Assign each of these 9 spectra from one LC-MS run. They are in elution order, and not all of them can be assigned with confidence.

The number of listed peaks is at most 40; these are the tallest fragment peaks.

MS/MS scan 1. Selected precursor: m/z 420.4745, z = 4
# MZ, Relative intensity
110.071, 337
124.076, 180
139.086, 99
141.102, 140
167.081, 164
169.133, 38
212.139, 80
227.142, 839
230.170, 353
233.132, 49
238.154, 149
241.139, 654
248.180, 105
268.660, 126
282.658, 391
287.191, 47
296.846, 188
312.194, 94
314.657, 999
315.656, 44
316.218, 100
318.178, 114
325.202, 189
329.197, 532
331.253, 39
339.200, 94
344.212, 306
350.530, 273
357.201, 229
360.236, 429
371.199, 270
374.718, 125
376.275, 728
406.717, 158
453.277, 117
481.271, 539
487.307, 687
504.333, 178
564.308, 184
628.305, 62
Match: (+229.16)-GGHM(+15.99)IAVS(+79.97)PQK(+229.16) [0.99]
Molecular formula: C64[13C]8H122N17[15N]2O22PS
Calculated mass: 1677.8679 Da
Precursor error: +0.6 ppm
Cleavages seen: 8 of 10
Order not fixed by the main ion series: V7-P9
Identified fragments:
m/z 376.28: y1 +K(+229.16)
m/z 504.33: y2 +Q
m/z 287.19: b1 +(+229.16)-G
m/z 344.21: b2 +G
m/z 481.27: b3 +H
m/z 241.14: b3 2+
m/z 628.31: b4 +M(+15.99)
m/z 314.66: b4 2+
m/z 371.20: b5 2+ +I
m/z 406.72: b6 2+ +A
m/z 487.31: y2-NH3
m/z 564.31: b4-CH4SO
m/z 316.22: a2
m/z 453.28: a3
m/z 110.07: imm H
m/z 230.17: cleaved tag

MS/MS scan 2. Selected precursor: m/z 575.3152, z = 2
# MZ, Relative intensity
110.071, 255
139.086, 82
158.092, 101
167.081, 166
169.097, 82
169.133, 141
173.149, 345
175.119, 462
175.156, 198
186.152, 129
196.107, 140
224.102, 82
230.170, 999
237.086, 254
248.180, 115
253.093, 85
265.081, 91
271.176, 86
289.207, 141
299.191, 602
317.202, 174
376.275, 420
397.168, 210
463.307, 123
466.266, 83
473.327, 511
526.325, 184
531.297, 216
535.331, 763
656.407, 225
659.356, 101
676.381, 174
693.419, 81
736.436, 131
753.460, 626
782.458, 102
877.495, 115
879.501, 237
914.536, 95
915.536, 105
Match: (+229.16)-S(+79.97)PPSLALR [0.99]
Molecular formula: C45[13C]4H86N12[15N]O16P
Calculated mass: 1148.6158 Da
Precursor error: +0.1 ppm
Cleavages seen: 3 of 7
Order not fixed by the main ion series: P3-L7
Identified fragments:
m/z 175.12: y1 +R
m/z 656.41: y6
m/z 753.46: y7 +P
m/z 397.17: b1 +(+229.16)-S(+79.97)
m/z 158.09: y1-NH3
m/z 271.18: y2-NH3
m/z 736.44: y7-NH3
m/z 693.42: b5-H3PO4
m/z 526.33: p-H3PO4 2+
m/z 466.27: int(PPSLA)
m/z 230.17: cleaved tag

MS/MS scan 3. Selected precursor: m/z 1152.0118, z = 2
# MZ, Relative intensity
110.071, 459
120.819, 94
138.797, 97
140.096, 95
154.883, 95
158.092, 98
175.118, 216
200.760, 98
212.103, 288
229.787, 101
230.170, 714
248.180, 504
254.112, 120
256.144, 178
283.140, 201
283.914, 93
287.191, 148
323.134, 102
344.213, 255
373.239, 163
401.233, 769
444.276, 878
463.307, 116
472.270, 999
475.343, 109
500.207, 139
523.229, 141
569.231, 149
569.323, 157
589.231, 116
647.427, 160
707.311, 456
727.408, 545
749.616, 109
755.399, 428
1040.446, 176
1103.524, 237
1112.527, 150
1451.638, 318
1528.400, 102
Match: (+229.16)-GGGAPWPGGAQTYS(+79.97)PSSTC(+57.02)R [0.90]; alternatively (+229.16)-GGGAPWPGGAQT(+79.97)YSPSSTC(+57.02)R [0.10]
Molecular formula: C92[13C]4H145N27[15N]O34PS
Calculated mass: 2302.0041 Da
Precursor error: +2.2 ppm
Cleavages seen: 9 of 19
Order not fixed by the main ion series: P7-S14, P15-S16, S17-C19
Identified fragments for the leading candidate:
m/z 175.12: y1 +R
m/z 523.23: y4 +STC(+57.02)
m/z 707.31: y6 +PS
m/z 287.19: b1 +(+229.16)-G
m/z 344.21: b2 +G
m/z 401.23: b3 +G
m/z 472.27: b4 +A
m/z 569.32: b5 +P
m/z 755.40: b6 +W
m/z 158.09: y1-NH3
m/z 1040.45: y9-H3PO4
m/z 373.24: a3
m/z 444.28: a4
m/z 727.41: a6
m/z 212.10: int(PGG)
m/z 283.14: int(GGAP)
m/z 230.17: cleaved tag

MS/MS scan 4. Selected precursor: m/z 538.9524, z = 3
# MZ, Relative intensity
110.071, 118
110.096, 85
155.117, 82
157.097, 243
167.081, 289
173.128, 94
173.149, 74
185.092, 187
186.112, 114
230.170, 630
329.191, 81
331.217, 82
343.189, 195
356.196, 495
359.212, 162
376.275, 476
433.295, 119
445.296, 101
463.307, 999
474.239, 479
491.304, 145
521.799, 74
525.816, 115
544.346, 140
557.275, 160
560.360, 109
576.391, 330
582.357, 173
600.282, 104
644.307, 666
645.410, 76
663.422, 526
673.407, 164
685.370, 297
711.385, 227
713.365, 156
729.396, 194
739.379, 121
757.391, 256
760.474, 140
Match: (+229.16)-EDTS(+79.97)LPSLSK(+229.16) [0.55]; alternatively (+229.16)-EDT(+79.97)SLPSLSK(+229.16) [0.45]
Identified fragments for the leading candidate:
m/z 376.28: y1 +K(+229.16)
m/z 463.31: y2 +S
m/z 576.39: y3 +L
m/z 663.42: y4 +S
m/z 760.47: y5 +P
m/z 359.21: b1 +(+229.16)-E
m/z 474.24: b2 +D
m/z 445.30: y2-H2O
m/z 645.41: y4-H2O
m/z 557.28: b3-H2O
m/z 644.31: b4-H3PO4
m/z 757.39: b5-H3PO4
m/z 331.22: a1
m/z 157.10: int(PS-CO)
m/z 167.08: int(PS-H2O)
m/z 185.09: int(PS)
m/z 230.17: cleaved tag

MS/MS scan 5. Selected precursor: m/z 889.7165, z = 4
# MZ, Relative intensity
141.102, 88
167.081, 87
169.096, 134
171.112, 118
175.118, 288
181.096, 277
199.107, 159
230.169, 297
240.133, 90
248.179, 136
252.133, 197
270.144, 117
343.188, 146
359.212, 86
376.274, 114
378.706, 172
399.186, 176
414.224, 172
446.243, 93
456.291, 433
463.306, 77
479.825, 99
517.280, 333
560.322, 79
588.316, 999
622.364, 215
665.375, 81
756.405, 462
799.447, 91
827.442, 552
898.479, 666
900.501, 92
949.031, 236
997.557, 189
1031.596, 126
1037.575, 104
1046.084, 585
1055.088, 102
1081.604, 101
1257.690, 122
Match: (+229.16)-ESAAPAAAPTAEAPPPSVVTRPEPQALPS(+79.97)PAIR [0.99]
Molecular formula: C151[13C]4H253N41[15N]O51P
Calculated mass: 3554.8337 Da
Precursor error: +0.9 ppm
Cleavages seen: 9 of 32
Order not fixed by the main ion series: P5-A6, P9-S29, P30-I32
Identified fragments:
m/z 175.12: y1 +R
m/z 456.29: y4 +PAI
m/z 359.21: b1 +(+229.16)-E
m/z 446.24: b2 +S
m/z 517.28: b3 +A
m/z 588.32: b4 +A
m/z 756.41: b6 +PA
m/z 827.44: b7 +A
m/z 898.48: b8 +A
m/z 622.36: y6-H3PO4
m/z 1031.60: y10-H3PO4
m/z 1257.69: y12-H3PO4
m/z 900.50: y17-H3PO4 2+
m/z 949.03: y18-H3PO4 2+
m/z 997.56: y19-H3PO4 2+
m/z 1046.08: y20-H3PO4 2+
m/z 1081.60: y21-H3PO4 2+
m/z 560.32: a4
m/z 799.45: a7
m/z 141.10: int(AP-CO)
m/z 169.10: int(AP)
m/z 171.11: int(PT-CO)
m/z 181.10: int(PT-H2O)
m/z 199.11: int(PT)
m/z 240.13: int(AAP)
m/z 252.13: int(APT-H2O)
m/z 270.14: int(APT)
m/z 399.19: int(PTAE)
m/z 230.17: cleaved tag

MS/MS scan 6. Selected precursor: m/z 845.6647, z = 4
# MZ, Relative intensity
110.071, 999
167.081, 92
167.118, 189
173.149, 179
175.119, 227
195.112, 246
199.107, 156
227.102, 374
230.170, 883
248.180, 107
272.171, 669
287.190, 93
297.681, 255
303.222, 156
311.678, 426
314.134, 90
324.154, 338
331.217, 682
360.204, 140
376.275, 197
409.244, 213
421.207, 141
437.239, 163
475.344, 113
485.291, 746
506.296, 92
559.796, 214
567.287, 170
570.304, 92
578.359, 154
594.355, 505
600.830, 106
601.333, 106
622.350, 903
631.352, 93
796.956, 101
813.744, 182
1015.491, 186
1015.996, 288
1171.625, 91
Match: (+229.16)-TPGHPPPPEIPSELGAC(+57.02)DFEK(+229.16)PES(+79.97)PR [0.90]
Molecular formula: C141[13C]8H230N35[15N]2O48PS
Calculated mass: 3378.6361 Da
Precursor error: -1.9 ppm
Cleavages seen: 7 of 25
Order not fixed by the main ion series: P2-G3, P6-E9, I10-S24
Identified fragments:
m/z 175.12: y1 +R
m/z 272.17: y2 +P
m/z 331.22: b1 +(+229.16)-T
m/z 485.29: b3 +PG
m/z 622.35: b4 +H
m/z 311.68: b4 2+
m/z 360.20: b5 2+ +P
m/z 570.30: b9 2+
m/z 567.29: y5-H3PO4
m/z 600.83: y8-H3PO4 2+
m/z 1015.49: y16-H3PO4 2+
m/z 303.22: a1
m/z 594.36: a4
m/z 167.12: int(PP-CO)
m/z 195.11: int(PP)
m/z 199.11: int(PE-CO)
m/z 227.10: int(PE)
m/z 314.13: int(PSE)
m/z 324.15: int(PPE)
m/z 421.21: int(PPPE)
m/z 437.24: int(PPEI)
m/z 110.07: imm H
m/z 230.17: cleaved tag
m/z 601.33: y8-H3PO4 2+ isotope
m/z 1016.00: y16-H3PO4 2+ isotope

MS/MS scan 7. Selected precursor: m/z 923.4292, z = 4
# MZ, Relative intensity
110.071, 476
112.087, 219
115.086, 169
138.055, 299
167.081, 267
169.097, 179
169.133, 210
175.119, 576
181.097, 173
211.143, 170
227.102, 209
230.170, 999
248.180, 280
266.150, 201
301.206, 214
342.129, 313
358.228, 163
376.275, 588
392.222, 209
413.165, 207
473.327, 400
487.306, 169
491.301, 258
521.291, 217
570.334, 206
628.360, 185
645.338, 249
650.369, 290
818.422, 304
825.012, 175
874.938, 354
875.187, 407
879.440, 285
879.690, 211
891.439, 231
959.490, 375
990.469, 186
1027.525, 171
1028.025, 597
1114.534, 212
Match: (+229.16)-AGYLS(+79.97)DGDS(+79.97)PERPAGPPSPTSFRPYEVGPAAR [0.75]; alternatively (+229.16)-AGYLS(+79.97)DGDSPERPAGPPS(+79.97)PTSFRPYEVGPAAR [0.05]
Identified fragments for the leading candidate:
m/z 175.12: y1 +R
m/z 570.33: y6
m/z 959.49: y9 +PYE
m/z 1027.53: y20 2+
m/z 301.21: b1 +(+229.16)-A
m/z 358.23: b2 +G
m/z 521.29: b3 +Y
m/z 818.42: b6-H3PO4
m/z 990.47: b8-H3PO4
m/z 112.09: imm R-NH3
m/z 230.17: cleaved tag

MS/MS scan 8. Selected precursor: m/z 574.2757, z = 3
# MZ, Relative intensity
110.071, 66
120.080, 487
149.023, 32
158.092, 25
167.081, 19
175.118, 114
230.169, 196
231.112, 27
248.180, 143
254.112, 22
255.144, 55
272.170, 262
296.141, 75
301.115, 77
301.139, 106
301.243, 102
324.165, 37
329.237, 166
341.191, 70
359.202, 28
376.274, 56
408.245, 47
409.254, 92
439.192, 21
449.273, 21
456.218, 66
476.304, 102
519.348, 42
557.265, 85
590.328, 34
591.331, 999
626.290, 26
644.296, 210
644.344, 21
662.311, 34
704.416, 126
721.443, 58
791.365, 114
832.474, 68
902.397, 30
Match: (+229.16)-VFDLQFSTDS(+79.97)PR [0.90]; alternatively (+229.16)-VFDLQFST(+79.97)DSPR [0.05]
Molecular formula: C71[13C]4H115N17[15N]O26P
Calculated mass: 1719.8072 Da
Precursor error: -1.1 ppm
Cleavages seen: 7 of 11
Order not fixed by the main ion series: F6-S10
Identified fragments for the leading candidate:
m/z 175.12: y1 +R
m/z 272.17: y2 +P
m/z 329.24: b1 +(+229.16)-V
m/z 476.30: b2 +F
m/z 591.33: b3 +D
m/z 704.42: b4 +L
m/z 832.47: b5 +Q
m/z 158.09: y1-NH3
m/z 255.14: y2-NH3
m/z 341.19: y3-H3PO4
m/z 456.22: y4-H3PO4
m/z 557.27: y5-H3PO4
m/z 644.30: y6-H3PO4
m/z 791.37: y7-H3PO4
m/z 301.24: a1
m/z 120.08: imm F
m/z 230.17: cleaved tag

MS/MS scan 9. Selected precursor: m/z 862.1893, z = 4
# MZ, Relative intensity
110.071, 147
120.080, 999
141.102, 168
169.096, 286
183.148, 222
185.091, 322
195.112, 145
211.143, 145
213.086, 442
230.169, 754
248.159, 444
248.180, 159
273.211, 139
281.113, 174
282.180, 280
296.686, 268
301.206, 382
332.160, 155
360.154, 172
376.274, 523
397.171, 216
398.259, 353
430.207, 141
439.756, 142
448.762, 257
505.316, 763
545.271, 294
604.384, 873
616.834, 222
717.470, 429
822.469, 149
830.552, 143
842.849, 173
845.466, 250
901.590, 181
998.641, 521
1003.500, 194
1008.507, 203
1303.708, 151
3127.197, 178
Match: (+229.16)-APPPPSS(+79.97)PPPGGAPDGSEPSPDFPALLVEK(+229.16) [0.65]; alternatively (+229.16)-APPPPS(+79.97)SPPPGGAPDGSEPSPDFPALLVEK(+229.16) [0.20]
Identified fragments for the leading candidate:
m/z 376.27: y1 +K(+229.16)
m/z 505.32: y2 +E
m/z 604.38: y3 +V
m/z 717.47: y4 +L
m/z 830.55: y5 +L
m/z 901.59: y6 +A
m/z 998.64: y7 +P
m/z 301.21: b1 +(+229.16)-A
m/z 398.26: b2 +P
m/z 845.47: b7-H3PO4
m/z 273.21: a1
m/z 141.10: int(AP-CO)
m/z 169.10: int(AP)
m/z 185.09: int(PS)
m/z 195.11: int(PP)
m/z 213.09: int(PD)
m/z 282.18: int(PAL)
m/z 360.15: int(PDF)
m/z 397.17: int(PSPD)
m/z 120.08: imm F
m/z 230.17: cleaved tag

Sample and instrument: The sample was sourced from Homo sapiens. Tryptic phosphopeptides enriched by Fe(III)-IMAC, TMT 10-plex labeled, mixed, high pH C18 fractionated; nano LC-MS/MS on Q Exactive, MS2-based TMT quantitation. Recorded for this sample: material: biliary tract cancer cells; strain: KKU-100; time: 15 min; extract: Fe(III)-IMAC phosphopeptide enrichment. Protein digestion was performed with trypsin. Which instrument? Q Exactive.